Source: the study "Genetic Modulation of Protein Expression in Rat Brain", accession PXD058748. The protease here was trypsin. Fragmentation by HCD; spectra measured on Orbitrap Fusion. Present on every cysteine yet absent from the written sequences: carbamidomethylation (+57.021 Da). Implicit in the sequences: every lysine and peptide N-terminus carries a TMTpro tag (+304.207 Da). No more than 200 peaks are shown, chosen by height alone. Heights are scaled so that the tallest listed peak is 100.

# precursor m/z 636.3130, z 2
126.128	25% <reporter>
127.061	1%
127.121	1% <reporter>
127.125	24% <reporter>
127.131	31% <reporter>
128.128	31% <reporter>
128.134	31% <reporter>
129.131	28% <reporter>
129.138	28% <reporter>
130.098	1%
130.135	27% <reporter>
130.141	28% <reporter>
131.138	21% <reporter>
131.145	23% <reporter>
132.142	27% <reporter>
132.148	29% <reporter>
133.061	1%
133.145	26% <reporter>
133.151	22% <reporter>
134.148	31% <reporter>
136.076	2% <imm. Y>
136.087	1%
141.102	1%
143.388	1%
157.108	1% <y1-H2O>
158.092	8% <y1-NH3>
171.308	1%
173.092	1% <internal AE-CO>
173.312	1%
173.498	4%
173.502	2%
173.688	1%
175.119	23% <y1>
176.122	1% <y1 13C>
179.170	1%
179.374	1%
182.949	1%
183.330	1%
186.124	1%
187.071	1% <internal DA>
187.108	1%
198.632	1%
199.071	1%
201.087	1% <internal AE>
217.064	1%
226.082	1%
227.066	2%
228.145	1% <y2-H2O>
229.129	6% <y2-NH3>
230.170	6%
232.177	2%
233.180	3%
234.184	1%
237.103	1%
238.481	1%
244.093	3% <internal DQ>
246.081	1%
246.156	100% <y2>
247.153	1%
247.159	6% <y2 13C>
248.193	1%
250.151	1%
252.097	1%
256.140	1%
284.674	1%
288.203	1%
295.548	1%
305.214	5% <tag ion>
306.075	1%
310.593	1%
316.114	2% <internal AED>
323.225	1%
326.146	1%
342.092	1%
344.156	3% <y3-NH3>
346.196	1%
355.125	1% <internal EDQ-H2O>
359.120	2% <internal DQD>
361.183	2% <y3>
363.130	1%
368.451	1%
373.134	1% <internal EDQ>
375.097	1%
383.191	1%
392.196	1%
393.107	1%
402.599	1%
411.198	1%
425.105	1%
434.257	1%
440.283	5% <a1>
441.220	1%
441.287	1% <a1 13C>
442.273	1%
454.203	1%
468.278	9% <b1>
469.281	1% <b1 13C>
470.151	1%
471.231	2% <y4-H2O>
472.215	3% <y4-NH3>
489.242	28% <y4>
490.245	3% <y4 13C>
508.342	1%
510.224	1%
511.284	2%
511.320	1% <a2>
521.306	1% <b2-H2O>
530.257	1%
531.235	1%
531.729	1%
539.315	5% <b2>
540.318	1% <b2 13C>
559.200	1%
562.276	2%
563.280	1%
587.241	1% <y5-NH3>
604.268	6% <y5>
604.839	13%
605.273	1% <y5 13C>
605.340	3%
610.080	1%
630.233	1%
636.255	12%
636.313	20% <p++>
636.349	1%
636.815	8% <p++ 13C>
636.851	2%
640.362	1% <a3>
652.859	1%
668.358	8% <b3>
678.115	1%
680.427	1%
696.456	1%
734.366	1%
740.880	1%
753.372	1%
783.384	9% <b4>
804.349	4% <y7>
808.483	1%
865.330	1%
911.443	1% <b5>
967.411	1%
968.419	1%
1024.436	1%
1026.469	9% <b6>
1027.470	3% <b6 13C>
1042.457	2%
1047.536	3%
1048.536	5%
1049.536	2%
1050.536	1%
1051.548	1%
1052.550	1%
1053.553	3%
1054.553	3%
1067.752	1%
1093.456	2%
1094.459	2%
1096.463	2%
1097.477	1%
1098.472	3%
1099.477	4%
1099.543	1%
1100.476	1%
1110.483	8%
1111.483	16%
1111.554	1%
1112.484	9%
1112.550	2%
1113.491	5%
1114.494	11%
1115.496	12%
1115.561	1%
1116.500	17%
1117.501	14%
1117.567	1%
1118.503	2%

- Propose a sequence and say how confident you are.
  YAEDQDAR
Confidence in the match: 99%
Alternative assignments: none found

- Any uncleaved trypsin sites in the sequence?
  Zero.

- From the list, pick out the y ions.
  y1, y2, y3, y4, y5 and y7.